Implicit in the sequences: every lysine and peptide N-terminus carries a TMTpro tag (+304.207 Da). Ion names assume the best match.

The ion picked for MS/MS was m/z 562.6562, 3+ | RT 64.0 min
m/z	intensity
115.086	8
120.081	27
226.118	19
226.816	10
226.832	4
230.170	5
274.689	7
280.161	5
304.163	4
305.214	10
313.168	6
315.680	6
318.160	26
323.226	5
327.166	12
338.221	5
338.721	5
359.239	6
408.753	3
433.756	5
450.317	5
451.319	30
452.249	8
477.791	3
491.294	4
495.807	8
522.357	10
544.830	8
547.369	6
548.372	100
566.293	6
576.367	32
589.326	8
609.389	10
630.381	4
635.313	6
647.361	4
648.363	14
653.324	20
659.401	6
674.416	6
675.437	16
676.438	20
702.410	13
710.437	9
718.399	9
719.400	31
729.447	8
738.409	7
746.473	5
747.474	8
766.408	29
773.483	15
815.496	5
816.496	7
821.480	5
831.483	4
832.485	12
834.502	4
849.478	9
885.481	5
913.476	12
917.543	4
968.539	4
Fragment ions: 451.319 y1 +K; 548.372 y2 +P; 274.689 y2++; 338.721 y3++ +Q; 773.483 y4 +P; 452.249 b1 +M(ox); 566.293 b2 +N; 653.324 b3 +S; 766.408 b4 +L; 913.476 b5 +F; 659.401 y3-NH3; 589.326 b3-CH4SO; 635.313 b3-H2O; 702.410 b4-CH4SO; 849.478 b5-CH4SO; 738.409 a4; 885.481 a5; 226.118 internal-PQ; 120.081 imm F; 305.214 whole tag
Sequence: M(ox)NSLFPQPK
Probability correct: 0.99
Other candidates: none close
Molecular formula: C64[13C]14H126N14[15N]4O20S
Theoretical neutral mass: 1684.9468 Da
Precursor error: +0.0 ppm
Share of listed intensity explained: 48%
Bonds covered: 8 of 8
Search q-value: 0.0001
Protein: Fibronectin type-III domain-containing protein (Bd3610, Q6MHD9)
Protein positions: 42-50
Species: Bdellovibrio bacteriovorus
Observed mass: 1684.947 Da
Residues the ladder does not order: none

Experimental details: The sample was taken from Bdellovibrio bacteriovorus HD100. The digest was prepared with trypsin. MS used: Orbitrap Fusion Lumos.